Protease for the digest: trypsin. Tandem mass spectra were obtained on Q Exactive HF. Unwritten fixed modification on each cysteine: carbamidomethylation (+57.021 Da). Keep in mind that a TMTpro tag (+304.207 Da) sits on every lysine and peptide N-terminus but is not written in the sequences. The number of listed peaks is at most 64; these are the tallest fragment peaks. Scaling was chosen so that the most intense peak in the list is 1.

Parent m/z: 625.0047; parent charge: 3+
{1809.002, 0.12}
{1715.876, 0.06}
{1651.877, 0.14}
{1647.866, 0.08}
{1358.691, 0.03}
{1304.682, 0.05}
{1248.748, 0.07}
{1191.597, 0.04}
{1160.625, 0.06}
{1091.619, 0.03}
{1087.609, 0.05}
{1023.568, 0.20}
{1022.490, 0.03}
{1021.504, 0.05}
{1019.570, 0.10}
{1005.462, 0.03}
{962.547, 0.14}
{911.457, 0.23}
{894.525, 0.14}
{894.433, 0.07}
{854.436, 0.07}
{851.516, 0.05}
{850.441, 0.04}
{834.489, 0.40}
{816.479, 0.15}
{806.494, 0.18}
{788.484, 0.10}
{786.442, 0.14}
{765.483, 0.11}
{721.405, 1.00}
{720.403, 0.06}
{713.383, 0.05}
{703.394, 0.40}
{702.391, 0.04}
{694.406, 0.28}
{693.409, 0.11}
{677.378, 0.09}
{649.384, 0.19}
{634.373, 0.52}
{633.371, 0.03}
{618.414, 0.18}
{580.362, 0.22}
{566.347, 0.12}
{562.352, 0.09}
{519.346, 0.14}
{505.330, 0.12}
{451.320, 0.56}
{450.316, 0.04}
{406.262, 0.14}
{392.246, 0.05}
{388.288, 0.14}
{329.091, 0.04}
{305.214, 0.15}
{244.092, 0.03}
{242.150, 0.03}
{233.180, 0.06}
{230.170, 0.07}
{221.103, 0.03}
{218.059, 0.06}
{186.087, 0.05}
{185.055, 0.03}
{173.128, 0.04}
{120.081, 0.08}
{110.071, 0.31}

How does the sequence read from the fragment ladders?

The precursor at m/z 625.0047, charge 3+, has a neutral mass of 1871.992 Da.

y ladder as read from the C-terminus, with water plus a proton (19.018) as the base:
y1 451.320: +432.302 = K(+304.21)
y2 580.362: +129.042 = E
y3 694.406: +114.044 = N
y4 854.436: +160.030 = C(+57.02)
y5 911.457: +57.021 = G
Step from the last y ion to MH+: 961.54 = a stretch that the mass alone does not identify

With a proton (1.007) as the starting point, the b ladder from the N-terminus reads:
b1 406.262: +405.255 = T with the terminal +304.21
b2 519.346: +113.084 = L/I
b3 634.373: +115.027 = D
b4 721.405: +87.032 = S
b5 834.489: +113.084 = L/I
b6 962.547: +128.058 = Q
b7 1019.570: +57.023 = G

So the match is TLDSLQGCNEK, and its mass works out to 1871.991 Da. The steps do not tell L from I, so the letters chosen there are not shown by the ladders.

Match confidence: 0.99
Fragment assignments:
- internal QG, 186.087
- internal GC, 218.059
- internal LQ, 242.150
- internal NE, 244.092
- intact tag, 305.214
- b1, 406.262
- y1, 451.320
- b2, 519.346
- y2-H2O, 562.352
- y2, 580.362
- b3, 634.373
- y3-NH3, 677.378
- a4, 693.409
- y3, 694.406
- b4-H2O, 703.394
- b4, 721.405
- a5, 806.494
- b5-H2O, 816.479
- b5, 834.489
- y4, 854.436
- y5-NH3, 894.433
- y5, 911.457
- b6, 962.547
- b7, 1019.570
- y6-H2O, 1021.504
- y6-NH3, 1022.490